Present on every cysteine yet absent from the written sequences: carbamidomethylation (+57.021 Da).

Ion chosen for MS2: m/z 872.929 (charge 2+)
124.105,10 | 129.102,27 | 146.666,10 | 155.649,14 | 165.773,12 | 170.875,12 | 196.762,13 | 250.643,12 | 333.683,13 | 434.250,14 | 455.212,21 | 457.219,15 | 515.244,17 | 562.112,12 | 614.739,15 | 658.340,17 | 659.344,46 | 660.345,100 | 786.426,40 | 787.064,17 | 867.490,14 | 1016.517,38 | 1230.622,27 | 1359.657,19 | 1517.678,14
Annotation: 786.426: y7, 1016.517: y9, 1230.622: y11, 1359.657: y12, 515.244: b5
Peptide: AGEKEDVTEPAVCALR
Confidence: 90%
Elemental formula: C72H121N21O27S | Calculated mass: 1743.8461 Da | Explained intensity: 26% | Bond coverage: 4 of 15 | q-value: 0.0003 | From protein: Junction plakoglobin a (jupa, A0A8C4IMN9) | Taxon: Dicentrarchus labrax | Order not shown by the fragments: A1-K4, D6-V7, T8-E9, P10-R16

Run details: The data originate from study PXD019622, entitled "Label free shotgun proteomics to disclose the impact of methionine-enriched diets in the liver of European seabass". The sample was taken from Dicentrarchus labrax. The sample: material: liver; time: 85 days of feeding. Proteolytic enzyme: trypsin. The instrument used was Q Exactive.